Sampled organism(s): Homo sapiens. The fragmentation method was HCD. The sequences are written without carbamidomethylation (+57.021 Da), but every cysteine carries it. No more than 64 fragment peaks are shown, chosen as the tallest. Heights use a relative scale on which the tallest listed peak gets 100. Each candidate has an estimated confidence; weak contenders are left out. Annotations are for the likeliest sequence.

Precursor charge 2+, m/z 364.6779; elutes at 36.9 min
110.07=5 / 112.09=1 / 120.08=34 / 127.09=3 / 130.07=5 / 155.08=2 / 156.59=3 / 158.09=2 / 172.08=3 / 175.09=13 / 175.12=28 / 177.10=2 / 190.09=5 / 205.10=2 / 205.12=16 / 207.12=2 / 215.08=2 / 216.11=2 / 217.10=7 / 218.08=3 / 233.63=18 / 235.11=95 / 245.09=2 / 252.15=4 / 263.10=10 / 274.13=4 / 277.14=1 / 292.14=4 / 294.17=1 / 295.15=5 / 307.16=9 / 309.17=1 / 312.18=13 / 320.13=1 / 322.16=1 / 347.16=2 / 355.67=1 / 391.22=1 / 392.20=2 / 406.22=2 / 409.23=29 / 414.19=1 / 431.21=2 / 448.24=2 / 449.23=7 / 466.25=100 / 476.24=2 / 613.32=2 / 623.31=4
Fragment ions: imm. H (110.07) | imm. R-NH3 (112.09) | imm. F (120.08) | internal GP-CO (127.09) | internal GP (155.08) | y1-NH3 (158.09) | y1 (175.12) | internal FG-CO (177.10) | internal FG (205.10) | y4^2+ (233.63) | a2 (235.11) | b2-H2O (245.09) | b2 (263.10) | internal GPH (292.14) | y2-H2O (294.17) | y2-NH3 (295.15) | y5^2+ (307.16) | y2 (312.18) | b3 (320.13) | prec-H2O^2+ (355.67) | y3-H2O (391.22) | y3-NH3 (392.20) | y3 (409.23) | y4-H2O (448.24) | y4-NH3 (449.23) | y4 (466.25) | y5 (613.32)
Best match: DFGPHR
Probability correct: 0.98
Runners-up: -
Molecular formula: C32H45N11O9 | Calculated mass: 727.3402 Da | Precursor error: +1.5 ppm | Intensity explained: 82% | Cleavages seen: 5 of 5 | Organism: Homo sapiens | Observed mass: 727.341 Da | Residues the ladder does not order: none